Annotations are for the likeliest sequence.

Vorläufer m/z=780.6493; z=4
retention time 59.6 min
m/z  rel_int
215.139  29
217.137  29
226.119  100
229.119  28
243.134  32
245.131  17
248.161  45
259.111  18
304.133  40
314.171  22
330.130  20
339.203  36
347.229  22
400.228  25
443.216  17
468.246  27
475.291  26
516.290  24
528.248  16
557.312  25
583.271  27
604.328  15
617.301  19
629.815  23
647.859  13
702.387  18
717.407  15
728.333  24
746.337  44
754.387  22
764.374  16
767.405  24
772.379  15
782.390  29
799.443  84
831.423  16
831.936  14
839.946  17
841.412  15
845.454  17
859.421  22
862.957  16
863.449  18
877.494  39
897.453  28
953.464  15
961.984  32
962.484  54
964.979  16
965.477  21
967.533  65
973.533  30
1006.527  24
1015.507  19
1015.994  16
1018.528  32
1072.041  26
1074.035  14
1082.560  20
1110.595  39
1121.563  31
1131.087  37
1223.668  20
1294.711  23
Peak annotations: 248.161 = y2 | 347.229 = y3 | 475.291 = y4 | 604.328 = y5 | 717.407 = y6 | 973.533 = y8 | 1110.595 = y9 | 1223.668 = y10 | 1294.711 = y11 | 647.859 = y11^2 | 839.946 = y14^2 | 897.453 = y15^2 | 961.984 = y16^2 | 1018.528 = y17^2 | 1082.560 = y18^2 | 1131.087 = y19^2 | 754.387 = y19^3 | 304.133 = b3 | 617.301 = b6 | 746.337 = b7 | 859.421 = b8 | 1074.035 = b19^2 | 767.405 = y13-NH3^2 | 831.423 = y14-NH3^2 | 953.464 = y16-NH3^2 | 528.248 = b5-H2O | 728.333 = b7-H2O | 841.412 = b8-H2O | 314.171 = int(LEA) | 330.130 = int(EAE) | 339.203 = int(LPQ) | 443.216 = int(LEAE) | 468.246 = int(ELPQ) | 583.271 = int(PQLED) | 962.484 = y16^2 13C
Top candidate: TAMLEAELPQLEDQQQALHQQLEQVTK
How sure: 0.99
Alternatives: -
Mods: none
Formula: C133H219N37O47S
Calculated monoisotopic mass: 3118.5605 Da
Mass error: +2.4 ppm
Explained intensity: 52%
Bonds covered: 18 of 26
Measured neutral mass: 3118.568 Da
Order not shown by the fragments: T1-M3, L4-A6, T26-K27

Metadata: The specimen is from Streptomyces peucetius subsp. caesius. enzyme=trypsin. Spectra were acquired by HCD fragmentation; the instrument was Q Exactive HF.